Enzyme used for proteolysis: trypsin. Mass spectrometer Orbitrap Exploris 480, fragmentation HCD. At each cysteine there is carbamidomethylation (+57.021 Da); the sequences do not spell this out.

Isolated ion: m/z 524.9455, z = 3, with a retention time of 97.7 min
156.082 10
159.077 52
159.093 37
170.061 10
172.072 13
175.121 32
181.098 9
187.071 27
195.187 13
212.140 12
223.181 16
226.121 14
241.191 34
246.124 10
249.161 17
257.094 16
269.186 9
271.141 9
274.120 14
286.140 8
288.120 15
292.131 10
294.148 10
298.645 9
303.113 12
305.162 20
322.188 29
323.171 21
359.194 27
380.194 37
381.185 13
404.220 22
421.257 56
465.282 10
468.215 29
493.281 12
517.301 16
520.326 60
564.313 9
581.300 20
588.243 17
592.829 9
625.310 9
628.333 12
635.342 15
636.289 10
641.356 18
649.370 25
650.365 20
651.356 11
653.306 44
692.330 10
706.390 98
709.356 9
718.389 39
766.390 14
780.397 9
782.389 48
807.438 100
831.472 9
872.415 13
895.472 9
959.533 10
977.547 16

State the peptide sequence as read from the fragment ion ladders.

The precursor appears at m/z 524.9455 with charge 3+; its neutral mass is 1571.815 Da.

y series, read from the C-terminus, starting from water plus a proton (19.018):
y1 175.121: +156.103 = R
y2 322.188: +147.067 = F
y3 421.257: +99.069 = V
y4 520.326: +99.069 = V
y5 649.370: +129.044 = E
y6 706.390: +57.020 = G
y7 807.438: +101.048 = T
y9 977.547: +170.109 = possibly A + V, or G + L/I
From the last y ion up to MH+: 595.27 = an unresolved gap

Here is the b series, read from the N-terminus and starting from a proton (1.007):
b2 274.120: +273.113 = possibly C(+57.02) + L/I, or S + W
b? 653.306: +379.186 = an unresolved gap
b? 766.390: +113.084 = L/I

Between the cleavages of b 274.120 and y 977.547, by the precursor mass: 322.16 = an unresolved gap
Between the cleavages of b 653.306 and y 977.547, by the precursor mass: 57.02 = G

Partial sequence: [273.113][322.16]GLTGEVVFR. L is written for L/I.

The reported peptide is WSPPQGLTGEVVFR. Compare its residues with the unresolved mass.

273.113 = WS (calculated 273.111)
322.16 = PPQ (calculated 322.164)
Total: 1571.810 Da calculated, 1571.815 Da from the precursor.

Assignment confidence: 99%
Labelled peaks:
175.121  y1+
322.188  y2+
421.257  y3+
520.326  y4+
649.370  y5+
706.390  y6+
807.438  y7+
404.220  y7++
977.547  y9+
650.365  y12++
274.120  b2+
653.306  b6+
766.390  b7+
305.162  y2-NH3+
959.533  y9-H2O+
592.829  y11-H2O++
641.356  y12-H2O++
246.124  a2+
625.310  a6+
159.077  int(TG)
187.071  int(GE)
226.121  int(PQ)
286.140  int(GEV)
288.120  int(TGE)
323.171  int(PPQ)
380.194  int(PPQG)
493.281  int(PPQGL)
159.093  immonium W